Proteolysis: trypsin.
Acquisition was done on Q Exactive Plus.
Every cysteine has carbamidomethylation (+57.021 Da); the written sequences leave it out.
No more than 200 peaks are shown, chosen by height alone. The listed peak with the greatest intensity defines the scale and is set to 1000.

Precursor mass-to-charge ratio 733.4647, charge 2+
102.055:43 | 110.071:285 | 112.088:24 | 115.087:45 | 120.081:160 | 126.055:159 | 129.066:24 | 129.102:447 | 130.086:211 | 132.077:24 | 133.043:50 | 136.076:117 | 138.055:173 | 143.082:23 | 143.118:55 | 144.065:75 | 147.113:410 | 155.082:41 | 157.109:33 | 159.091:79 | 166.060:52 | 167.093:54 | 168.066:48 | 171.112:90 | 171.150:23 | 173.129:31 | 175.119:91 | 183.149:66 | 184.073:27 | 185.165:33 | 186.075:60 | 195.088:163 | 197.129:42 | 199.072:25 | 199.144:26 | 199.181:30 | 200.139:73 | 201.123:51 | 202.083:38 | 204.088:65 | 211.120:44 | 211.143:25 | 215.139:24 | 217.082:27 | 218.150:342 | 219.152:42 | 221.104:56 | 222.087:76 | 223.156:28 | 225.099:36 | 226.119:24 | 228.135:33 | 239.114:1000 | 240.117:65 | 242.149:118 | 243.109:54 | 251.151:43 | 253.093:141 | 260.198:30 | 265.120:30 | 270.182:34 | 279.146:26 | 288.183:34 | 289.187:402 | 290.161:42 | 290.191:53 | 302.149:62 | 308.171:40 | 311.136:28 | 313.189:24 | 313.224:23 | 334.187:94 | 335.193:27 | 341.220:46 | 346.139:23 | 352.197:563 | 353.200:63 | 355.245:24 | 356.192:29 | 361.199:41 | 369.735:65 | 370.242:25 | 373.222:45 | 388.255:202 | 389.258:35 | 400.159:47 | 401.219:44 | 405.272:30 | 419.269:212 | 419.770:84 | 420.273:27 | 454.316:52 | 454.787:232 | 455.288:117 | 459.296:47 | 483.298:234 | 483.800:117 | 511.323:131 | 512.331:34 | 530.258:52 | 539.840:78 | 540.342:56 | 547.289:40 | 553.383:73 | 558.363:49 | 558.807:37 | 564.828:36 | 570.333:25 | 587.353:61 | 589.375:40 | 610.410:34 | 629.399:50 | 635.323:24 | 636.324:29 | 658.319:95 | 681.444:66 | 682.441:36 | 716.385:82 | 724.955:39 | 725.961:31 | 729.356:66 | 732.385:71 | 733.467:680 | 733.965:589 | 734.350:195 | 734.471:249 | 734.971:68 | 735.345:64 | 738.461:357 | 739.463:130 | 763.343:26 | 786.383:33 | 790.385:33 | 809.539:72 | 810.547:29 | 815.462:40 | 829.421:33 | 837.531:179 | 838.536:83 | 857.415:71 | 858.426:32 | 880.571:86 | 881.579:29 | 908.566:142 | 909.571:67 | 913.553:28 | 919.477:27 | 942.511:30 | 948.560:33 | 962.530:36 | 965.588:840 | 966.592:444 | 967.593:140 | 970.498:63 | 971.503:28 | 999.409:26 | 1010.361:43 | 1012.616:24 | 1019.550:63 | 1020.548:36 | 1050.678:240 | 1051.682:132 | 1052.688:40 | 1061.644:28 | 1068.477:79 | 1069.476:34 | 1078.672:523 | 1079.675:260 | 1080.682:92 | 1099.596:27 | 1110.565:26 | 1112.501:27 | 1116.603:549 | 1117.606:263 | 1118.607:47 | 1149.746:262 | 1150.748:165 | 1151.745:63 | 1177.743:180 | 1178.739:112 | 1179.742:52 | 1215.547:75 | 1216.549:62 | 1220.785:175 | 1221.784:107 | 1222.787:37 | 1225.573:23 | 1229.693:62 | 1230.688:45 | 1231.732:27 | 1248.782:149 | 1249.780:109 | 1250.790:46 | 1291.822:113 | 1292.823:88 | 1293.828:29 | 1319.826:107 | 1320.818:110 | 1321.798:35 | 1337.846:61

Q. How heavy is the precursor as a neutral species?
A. 1464.915 Da, obtained as 2 × (m/z − 1.00728).

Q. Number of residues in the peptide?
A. The peptide has 16 residues.

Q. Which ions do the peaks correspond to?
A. 112.09 is R-NH3 immonium, 129.10 is y1-H2O, 130.09 is y1-NH3, 147.11 is y1, 200.14 is y2-H2O, 201.12 is y2-NH3, 218.15 is y2, 219.15 is y2 M+1, 228.14 is int(VGA), 242.15 is int(AGL), 270.18 is int(GLV), 289.19 is y3, 290.19 is y3 M+1, 341.22 is int(VAGL), 355.25 is b3, 369.74 is b8++, 370.24 is y4-H2O, 388.26 is y4, 389.26 is y4 M+1, 419.27 is b9++, 419.77 is b9++ M+1, 420.27 is b9++ M+2, 454.32 is b4, 454.79 is b10++, 455.29 is b10++ M+1, 483.30 is b11++, 483.80 is b11++ M+1, 539.84 is b12++, 540.34 is b12++ M+1, 553.38 is b5, 558.36 is y6, 589.38 is b13++, 629.40 is y7, 681.44 is b7, 682.44 is b7 M+1, 724.96 is parent-NH3++, 733.47 is parent++, 733.97 is parent++ M+1, 734.47 is parent++ M+2, 734.97 is parent++ M+3, 738.46 is b8, 739.46 is b8 M+1, 809.54 is a9, 810.55 is a9 M+1, 837.53 is b9, 838.54 is b9 M+1, 880.57 is a10, 881.58 is a10 M+1, 908.57 is b10, 909.57 is b10 M+1, 913.55 is y11, 948.56 is b11-NH3, 965.59 is b11, 966.59 is b11 M+1, 967.59 is b11 M+2, 1012.62 is y12, 1050.68 is a12, 1051.68 is a12 M+1, 1052.69 is a12 M+2, 1061.64 is b12-NH3, 1078.67 is b12, 1079.68 is b12 M+1, 1080.68 is b12 M+2, 1149.75 is a13, 1150.75 is a13 M+1, 1151.75 is a13 M+2, 1177.74 is b13, 1178.74 is b13 M+1, 1179.74 is b13 M+2, 1220.79 is a14, 1221.78 is a14 M+1, 1222.79 is a14 M+2, 1248.78 is b14, 1249.78 is b14 M+1, 1250.79 is b14 M+2, 1291.82 is a15, 1292.82 is a15 M+1, 1293.83 is a15 M+2, 1319.83 is b15, 1320.82 is b15 M+1

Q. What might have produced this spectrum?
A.
1. RVVVVGAGVAGLVAAK	0.99
Likely interfering peptide: THLPGFVEQAGALK (2+), giving 239.11 is b2, 260.20 is y2, 352.20 is b3, 459.30 is y5, 587.35 is y6, 815.46 is y8, 962.53 is y9, 1019.55 is y10, 1116.60 is y11, 1229.69 is y12